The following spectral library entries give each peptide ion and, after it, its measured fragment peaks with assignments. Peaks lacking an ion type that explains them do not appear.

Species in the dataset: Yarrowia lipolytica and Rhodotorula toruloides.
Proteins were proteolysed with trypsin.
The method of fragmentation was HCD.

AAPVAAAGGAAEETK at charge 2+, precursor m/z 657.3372
143.081;47(b2+) 147.112;47(y1+) 169.133;444(internal PV-CO) 197.128;309(internal PV)
240.134;139(b3+) 268.166;328(internal APV) 339.203;274(b4+) 382.247;133(a5+)
410.241;282(b5+) 481.280;164(b6+) 552.320;86(b7+) 577.288;135(y5+)
586.305;817(y13++) 648.325;66(y6+) 705.347;109(y7+) 762.368;623(y8+)
833.408;576(y9+) 904.445;687(y10+) 975.481;999(y11+) 1074.542;122(y12+)
1171.593;104(y13+)
Match confidence: 0.99